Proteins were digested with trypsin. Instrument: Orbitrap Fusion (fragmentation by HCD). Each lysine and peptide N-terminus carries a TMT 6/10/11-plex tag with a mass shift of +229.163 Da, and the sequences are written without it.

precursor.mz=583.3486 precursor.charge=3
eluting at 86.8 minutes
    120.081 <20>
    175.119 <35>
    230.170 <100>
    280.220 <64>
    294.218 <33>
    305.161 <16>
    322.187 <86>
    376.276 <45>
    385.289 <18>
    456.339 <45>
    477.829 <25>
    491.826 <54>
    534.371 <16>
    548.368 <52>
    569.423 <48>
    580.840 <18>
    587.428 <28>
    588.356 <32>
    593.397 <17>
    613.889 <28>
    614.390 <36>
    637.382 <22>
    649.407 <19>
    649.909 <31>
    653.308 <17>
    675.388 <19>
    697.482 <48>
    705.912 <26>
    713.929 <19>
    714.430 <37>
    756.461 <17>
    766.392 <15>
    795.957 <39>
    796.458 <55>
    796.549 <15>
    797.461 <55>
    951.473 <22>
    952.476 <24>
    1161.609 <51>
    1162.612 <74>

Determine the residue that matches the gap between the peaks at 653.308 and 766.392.
The difference is 113.084, which corresponds to leucine or isoleucine (L/I), residue mass 113.084.

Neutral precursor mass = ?
1747.024 Da [(m/z − 1.00728) × 3].

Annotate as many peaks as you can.
120.08 → F immonium
175.12 → y1
230.17 → intact tag
294.22 → b1^2
305.16 → y2-NH3
322.19 → y2
491.83 → b5^2
548.37 → b6^2
587.43 → b1
613.89 → b7^2
614.39 → b7^2 isotope
649.41 → b8^2
653.31 → y5
713.93 → b9^2
766.39 → y6
951.47 → y8
952.48 → y8 isotope
1161.61 → y10

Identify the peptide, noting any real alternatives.
* KPLGQLMAEFR (0.99)

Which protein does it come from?
Actin-related protein 2/3 complex subunit (Arpc1, O97182), residues 193 to 203.